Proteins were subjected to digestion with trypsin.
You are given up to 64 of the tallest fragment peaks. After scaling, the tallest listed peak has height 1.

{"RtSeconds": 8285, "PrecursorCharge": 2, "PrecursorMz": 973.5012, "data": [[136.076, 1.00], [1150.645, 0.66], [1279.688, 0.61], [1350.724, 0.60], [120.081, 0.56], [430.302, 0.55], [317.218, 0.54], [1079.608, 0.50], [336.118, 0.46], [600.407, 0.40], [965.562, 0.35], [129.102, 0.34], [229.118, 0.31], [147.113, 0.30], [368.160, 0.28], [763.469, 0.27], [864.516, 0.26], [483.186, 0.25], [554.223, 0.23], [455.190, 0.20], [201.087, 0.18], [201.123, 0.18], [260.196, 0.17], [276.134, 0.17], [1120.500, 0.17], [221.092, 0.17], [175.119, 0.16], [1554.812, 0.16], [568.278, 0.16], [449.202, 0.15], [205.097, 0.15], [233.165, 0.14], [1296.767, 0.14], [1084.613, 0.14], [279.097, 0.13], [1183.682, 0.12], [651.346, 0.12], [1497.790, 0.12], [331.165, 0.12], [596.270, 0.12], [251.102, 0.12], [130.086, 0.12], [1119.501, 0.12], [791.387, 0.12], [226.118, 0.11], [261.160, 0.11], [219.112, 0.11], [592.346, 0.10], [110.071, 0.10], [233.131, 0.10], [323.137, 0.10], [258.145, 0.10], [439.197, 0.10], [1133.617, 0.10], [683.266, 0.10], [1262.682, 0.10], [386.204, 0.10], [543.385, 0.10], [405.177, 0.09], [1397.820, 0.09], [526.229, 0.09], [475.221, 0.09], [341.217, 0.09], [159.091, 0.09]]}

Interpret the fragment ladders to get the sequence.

The precursor ion (m/z 973.5012, charge 2+) has a neutral mass of 1944.988 Da.

y ions, from the C-terminus, starting at water plus a proton (19.018):
y1 147.113: +128.095 = K
y2 260.196: +113.083 = L/I
y3 317.218: +57.022 = G
y4 430.302: +113.084 = L/I
y5 543.385: +113.083 = L/I
y6 600.407: +57.022 = G
y7 763.469: +163.062 = Y
y8 864.516: +101.047 = T
y9 965.562: +101.046 = T
y10 1079.608: +114.046 = N
y11 1150.645: +71.037 = A
y12 1279.688: +129.043 = E
y13 1350.724: +71.036 = A
y14 1497.790: +147.066 = F
y15 1554.812: +57.022 = G
Gap from the last y ion to MH+: 391.18 = a gap (residues unknown)

The b series goes from the N-terminus, and its starting value is a proton (1.007):
b2 229.118: +228.111 = perhaps D + L/I, or E + V, or M + P (order unknown)
b4 449.202: +220.084 = perhaps G + Y (order unknown)
b5 596.270: +147.068 = F

Given the precursor mass, the b ion at 229.118 and the y ion at 1554.812 break bonds that are 163.07 apart: Y

So far the sequence reads {228.111}YGFAEANTTYGLLGLK, with masses in place of the unread parts. Each L may be isoleucine.

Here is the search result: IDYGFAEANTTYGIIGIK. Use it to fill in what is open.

Gap 228.111 -> ID (228.111)
Peptide mass: 1944.983 Da (calculated).

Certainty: near certain
Fragment annotation: 147.113 y1 | 260.196 y2 | 317.218 y3 | 430.302 y4 | 543.385 y5 | 600.407 y6 | 763.469 y7 | 864.516 y8 | 965.562 y9 | 1079.608 y10 | 1150.645 y11 | 1279.688 y12 | 1350.724 y13 | 1497.790 y14 | 1554.812 y15 | 229.118 b2 | 449.202 b4 | 596.270 b5 | 129.102 y1-18 | 130.086 y1-17 | 1133.617 y11-17 | 201.123 a2 | 568.278 a5 | 201.087 int(AE) | 205.097 int(GF) | 219.112 int(FA) | 221.092 int(YG) | 251.102 int(DY-28) | 276.134 int(GFA) | 279.097 int(DY) | 336.118 int(DYG) | 341.217 int(GIIG) | 368.160 int(YGF) | 405.177 int(GFAE) | 439.197 int(YGFA) | 483.186 int(DYGF) | 120.081 F immonium | 136.076 Y immonium